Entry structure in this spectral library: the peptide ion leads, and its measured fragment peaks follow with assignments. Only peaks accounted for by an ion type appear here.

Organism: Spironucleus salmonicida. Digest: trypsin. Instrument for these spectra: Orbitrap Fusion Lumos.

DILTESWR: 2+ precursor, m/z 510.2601
    791.400  100 <y6>
    201.122  99 <a2>
    678.318  79 <y5>
    229.117  25 <b2>
    577.268  24 <y4>
    448.229  12 <y3>
    773.386  12 <y6-H2O>
    344.171  6 <y2-NH3>
    175.119  5 <y1>
Assignment confidence: confident

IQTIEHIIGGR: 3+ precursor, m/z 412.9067
    402.245  100 <y4>
    515.328  82 <y5>
    781.429  72 <y7>
    652.386  65 <y6>
    187.143  48 <internal TI-CO>
    553.804  44 <y10-NH3^2>
    289.161  35 <y3>
    326.697  33 <y6^2>
    553.307  30 <y10-H2O^2>
    498.283  21 <y9^2>
    249.097  16 <internal EH-H2O>
    382.212  15 <y7-H2O^2>
    380.191  14 <internal IEH>
    175.119  13 <y1>
    267.108  9 <internal EH>
    894.513  8 <y8>
    242.149  8 <b2>
    272.134  7 <y3-NH3>
    251.149  7 <internal HI>
    215.138  7 <internal TI>
    362.182  6 <internal IEH-H2O>
    158.092  6 <y1-NH3>
Assignment confidence: confident

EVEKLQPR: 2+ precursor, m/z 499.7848
    490.779  100 <p-H2O^2>
    513.314  98 <y4>
    770.450  98 <y6>
    201.123  76 <a2>
    641.407  61 <y5>
    400.230  51 <y3>
    272.171  45 <y2>
    175.119  23 <y1>
    376.724  19 <y6-H2O^2>
    435.262  16 <y7^2>
    229.117  15 <b2>
    581.328  10 <b5-H2O>
    211.108  8 <b2-H2O>
    752.437  8 <y6-H2O>
    321.207  8 <y5^2>
    255.145  7 <y2-NH3>
Assignment confidence: confident

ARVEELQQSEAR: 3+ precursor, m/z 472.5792
    585.298  100 <b5>
    590.288  48 <y5>
    462.230  38 <y4>
    698.382  36 <b6>
    246.155  20 <y2>
    701.321  20 <y6-NH3>
    456.256  18 <b4>
    557.303  16 <a5>
    573.259  15 <y5-NH3>
    826.442  14 <b7>
    718.346  13 <y6>
    572.278  11 <y5-H2O>
    670.386  10 <a6>
    375.198  9 <y3>
    175.119  8 <y1>
    211.118  7 <b2-NH3>
    350.671  5 <y6-H2O^2>
    428.260  5 <a4>
    229.129  5 <y2-NH3>
    286.642  4 <y5-H2O^2>
    798.444  4 <a7>
    567.287  4 <b5-H2O>
    228.145  4 <b2>
    299.219  4 <a3>
    680.372  3 <b6-H2O>
    357.187  3 <y3-H2O>
    349.695  3 <b6^2>
    158.092  3 <y1-NH3>
Assignment confidence: confident

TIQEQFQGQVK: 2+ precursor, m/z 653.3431
    187.143  100 <a2>
    963.486  62 <y8>
    1091.540  62 <y9>
    537.269  57 <y9-H2O^2>
    431.259  32 <y4>
    834.445  31 <y7>
    706.385  28 <y6>
    1074.514  27 <y9-NH3>
    246.179  13 <y2>
    559.317  11 <y5>
    343.195  11 <b3>
    147.112  9 <y1>
Assignment confidence: confident